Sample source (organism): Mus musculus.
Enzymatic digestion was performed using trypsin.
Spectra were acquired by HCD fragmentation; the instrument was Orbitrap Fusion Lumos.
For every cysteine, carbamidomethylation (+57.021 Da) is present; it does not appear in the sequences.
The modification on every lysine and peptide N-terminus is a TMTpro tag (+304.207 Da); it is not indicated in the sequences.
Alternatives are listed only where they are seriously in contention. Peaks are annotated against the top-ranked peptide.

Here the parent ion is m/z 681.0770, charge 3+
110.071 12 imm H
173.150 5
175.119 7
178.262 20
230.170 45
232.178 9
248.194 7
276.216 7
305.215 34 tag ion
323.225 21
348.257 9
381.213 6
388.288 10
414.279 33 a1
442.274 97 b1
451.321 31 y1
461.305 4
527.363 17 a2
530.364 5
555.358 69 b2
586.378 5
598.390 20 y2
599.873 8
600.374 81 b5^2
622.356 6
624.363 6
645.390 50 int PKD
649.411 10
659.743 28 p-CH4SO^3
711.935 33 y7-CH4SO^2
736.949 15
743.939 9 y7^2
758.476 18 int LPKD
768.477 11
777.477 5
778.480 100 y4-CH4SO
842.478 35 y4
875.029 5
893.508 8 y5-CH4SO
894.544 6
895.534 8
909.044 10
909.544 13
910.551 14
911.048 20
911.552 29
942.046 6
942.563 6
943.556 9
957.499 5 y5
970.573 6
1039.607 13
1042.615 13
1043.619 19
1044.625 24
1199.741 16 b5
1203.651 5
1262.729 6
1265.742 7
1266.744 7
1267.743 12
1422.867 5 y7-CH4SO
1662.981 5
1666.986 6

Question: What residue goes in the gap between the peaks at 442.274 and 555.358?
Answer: The match is leucine or isoleucine (L/I): gap 113.084, residue mass 113.084.

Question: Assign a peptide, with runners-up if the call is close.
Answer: HLPKDPM[Oxidation]FK
ID confidence: 99%

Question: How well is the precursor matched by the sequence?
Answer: The mass error is +3.9 ppm, as the calculated m/z is 681.0743.

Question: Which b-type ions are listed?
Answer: b1, b2 and b5.